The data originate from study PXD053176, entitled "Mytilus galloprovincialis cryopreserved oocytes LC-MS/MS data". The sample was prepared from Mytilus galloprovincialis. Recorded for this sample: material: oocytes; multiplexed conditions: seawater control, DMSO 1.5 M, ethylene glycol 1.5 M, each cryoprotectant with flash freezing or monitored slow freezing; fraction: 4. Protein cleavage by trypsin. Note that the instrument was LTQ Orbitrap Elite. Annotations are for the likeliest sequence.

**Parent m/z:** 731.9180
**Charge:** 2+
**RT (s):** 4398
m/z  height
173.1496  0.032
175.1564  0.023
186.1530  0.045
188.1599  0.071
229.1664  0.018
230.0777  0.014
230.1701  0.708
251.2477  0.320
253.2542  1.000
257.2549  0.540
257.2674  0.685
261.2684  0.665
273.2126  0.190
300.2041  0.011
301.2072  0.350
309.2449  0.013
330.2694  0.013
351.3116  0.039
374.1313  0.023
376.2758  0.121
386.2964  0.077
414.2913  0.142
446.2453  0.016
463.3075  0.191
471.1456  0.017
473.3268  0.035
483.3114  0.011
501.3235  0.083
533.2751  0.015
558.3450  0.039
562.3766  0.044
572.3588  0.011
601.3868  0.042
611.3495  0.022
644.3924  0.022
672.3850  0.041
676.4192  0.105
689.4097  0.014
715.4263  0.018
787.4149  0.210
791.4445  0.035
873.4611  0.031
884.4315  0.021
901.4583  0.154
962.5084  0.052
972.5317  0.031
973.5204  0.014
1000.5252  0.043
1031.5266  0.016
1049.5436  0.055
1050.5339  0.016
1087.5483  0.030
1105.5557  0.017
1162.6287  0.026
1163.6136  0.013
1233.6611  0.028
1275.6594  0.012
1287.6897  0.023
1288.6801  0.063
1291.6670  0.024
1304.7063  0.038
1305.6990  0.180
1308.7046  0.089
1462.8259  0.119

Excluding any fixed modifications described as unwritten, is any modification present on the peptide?
Yes, record a TMT 6/10/11-plex tag on the N-terminus and a TMT 6/10/11-plex tag on K10.

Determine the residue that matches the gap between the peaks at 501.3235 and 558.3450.
With a residue mass of 57.0215, glycine (G) matches the gap of 57.0215.

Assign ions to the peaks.
376.2758 (y1), 463.3075 (y2), 562.3766 (y3), 676.4192 (y4), 791.4445 (y5), 962.5084 (y7), 1049.5436 (y8), 1162.6287 (y9), 301.2072 (b1), 414.2913 (b2), 501.3235 (b3), 558.3450 (b4), 672.3850 (b5), 787.4149 (b6), 901.4583 (b7), 1000.5252 (b8), 1087.5483 (b9), 1031.5266 (y8-18), 483.3114 (b3-18), 884.4315 (b7-17), 273.2126 (a1), 386.2964 (a2), 473.3268 (a3), 644.3924 (a5), 873.4611 (a7), 972.5317 (a8), 1462.8259 (precursor), 374.1313 (internal-SGND), 230.1701 (tag ion)

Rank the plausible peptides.
(+229.16)-ALSGNDNVSK(+229.16)
Confidence: near certain
Not ruled out: nothing close